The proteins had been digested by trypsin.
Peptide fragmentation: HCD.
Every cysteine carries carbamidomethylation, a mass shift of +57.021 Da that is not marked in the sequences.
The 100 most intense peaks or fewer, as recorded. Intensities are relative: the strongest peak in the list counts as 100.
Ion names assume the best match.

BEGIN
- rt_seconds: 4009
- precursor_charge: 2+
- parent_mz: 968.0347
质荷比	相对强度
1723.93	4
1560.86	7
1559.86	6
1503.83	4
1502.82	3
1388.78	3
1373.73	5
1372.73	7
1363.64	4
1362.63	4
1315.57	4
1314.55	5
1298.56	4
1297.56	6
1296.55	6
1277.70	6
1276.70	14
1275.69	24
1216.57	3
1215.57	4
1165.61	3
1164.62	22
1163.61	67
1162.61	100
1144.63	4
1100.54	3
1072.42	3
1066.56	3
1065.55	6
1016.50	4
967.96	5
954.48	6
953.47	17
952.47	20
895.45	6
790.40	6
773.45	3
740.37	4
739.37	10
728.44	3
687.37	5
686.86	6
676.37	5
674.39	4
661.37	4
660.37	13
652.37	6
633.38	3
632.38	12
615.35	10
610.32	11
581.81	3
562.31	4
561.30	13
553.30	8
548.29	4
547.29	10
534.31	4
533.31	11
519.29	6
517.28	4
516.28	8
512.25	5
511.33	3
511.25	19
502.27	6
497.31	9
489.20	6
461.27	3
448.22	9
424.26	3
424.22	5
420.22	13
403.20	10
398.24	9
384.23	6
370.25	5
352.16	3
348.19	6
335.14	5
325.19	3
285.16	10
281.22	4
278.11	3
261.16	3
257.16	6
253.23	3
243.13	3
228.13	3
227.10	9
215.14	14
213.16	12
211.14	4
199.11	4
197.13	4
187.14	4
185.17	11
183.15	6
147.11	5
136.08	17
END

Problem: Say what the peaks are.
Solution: y(1) +K 147.11 | y(4) +GGY 424.22 | y(5) +S 511.25 | y(6) +V 610.32 | y(7) +E 739.37 | y(9) +GV 895.45 | y(10) +G 952.47 | y(11) +L 1065.55 | y(12) +P 1162.61 | y(12)^2+ 581.81 | y(13) +L 1275.69 | y(14) +L 1388.78 | y(16) +GG 1502.82 | y(17) +G 1559.86 | b(2) +VL 213.16 | b(6) 547.29 | b(7) +L 660.37 | b(8) +L 773.45 | a(2) 185.17 | a(6) 519.29 | a(7) 632.38 | int(LP-CO) 183.15 | int(LP) 211.14 | int(GGL) 228.13 | int(YGG) 278.11 | int(GGGL) 285.16 | int(PLGG) 325.19 | int(YGGG) 335.14 | int(PLGGV) 424.26 | int(PLGGVE) 553.30 | Y immonium 136.08 | y(5) isotope 512.25 | b(6) isotope 548.29 | a(7) isotope 633.38 | b(7) isotope 661.37 | y(7) isotope 740.37 | y(10) isotope 953.47 | y(10) 2nd isotope 954.48 | y(11) isotope 1066.56 | y(12) isotope 1163.61 | y(12) 2nd isotope 1164.62 | y(12) 3rd isotope 1165.61 | y(13) isotope 1276.70 | y(13) 2nd isotope 1277.70 | y(16) isotope 1503.83 | y(17) isotope 1560.86

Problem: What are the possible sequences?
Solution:
* VLYGGGLLPLGGVEVSGGYK | 99%